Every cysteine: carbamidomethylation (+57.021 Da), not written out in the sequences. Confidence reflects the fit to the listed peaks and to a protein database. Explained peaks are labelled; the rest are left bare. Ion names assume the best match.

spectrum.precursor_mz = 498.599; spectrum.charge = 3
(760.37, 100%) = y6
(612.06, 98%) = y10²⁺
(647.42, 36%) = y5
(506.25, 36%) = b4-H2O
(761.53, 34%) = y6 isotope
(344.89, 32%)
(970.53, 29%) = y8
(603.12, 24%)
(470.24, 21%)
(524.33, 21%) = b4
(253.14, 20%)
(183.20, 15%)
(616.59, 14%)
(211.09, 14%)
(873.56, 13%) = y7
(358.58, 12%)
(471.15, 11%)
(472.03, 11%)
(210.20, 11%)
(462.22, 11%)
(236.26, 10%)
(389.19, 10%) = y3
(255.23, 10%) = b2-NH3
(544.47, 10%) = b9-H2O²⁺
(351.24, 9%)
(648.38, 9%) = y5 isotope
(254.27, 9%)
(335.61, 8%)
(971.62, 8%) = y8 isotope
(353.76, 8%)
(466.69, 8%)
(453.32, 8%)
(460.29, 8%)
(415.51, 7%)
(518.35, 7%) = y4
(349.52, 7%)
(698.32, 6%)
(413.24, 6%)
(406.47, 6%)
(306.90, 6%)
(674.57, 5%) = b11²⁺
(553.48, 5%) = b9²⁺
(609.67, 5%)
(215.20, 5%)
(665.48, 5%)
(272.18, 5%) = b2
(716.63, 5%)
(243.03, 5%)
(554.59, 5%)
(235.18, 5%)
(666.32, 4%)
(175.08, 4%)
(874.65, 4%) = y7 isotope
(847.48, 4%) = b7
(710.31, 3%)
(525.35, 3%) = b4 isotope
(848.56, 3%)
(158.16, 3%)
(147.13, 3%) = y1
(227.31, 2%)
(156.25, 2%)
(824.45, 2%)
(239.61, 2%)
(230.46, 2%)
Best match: [+42.0106]-TKDHPLIEELEK
ID confidence: 0.85
Modified residues: acetylation on the N-terminus; Chemical formula: C66H108N16O23; Calculated monoisotopic mass: 1492.7773 Da; Share of listed intensity explained: 55%; Cleavages seen: 8 of 11; Protein match: Uncharacterized protein YabN (yabN, P37556); Species: Bacillus subtilis; Measured neutral mass: 1492.775 Da; Order taken from the database: T1-K2, D3-H4, L10-E11

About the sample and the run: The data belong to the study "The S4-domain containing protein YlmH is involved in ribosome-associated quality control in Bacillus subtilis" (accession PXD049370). Sample species: Bacillus subtilis subsp. subtilis str. 168. Conditions of this sample: strain: 168; material: cells; medium: LB; extract: anti-FLAG affinity pull-down, in-gel tryptic digest. The digest was prepared with trypsin. Instrument for these spectra: Q Exactive Plus. Fragment m/z values are accurate only to about 0.5.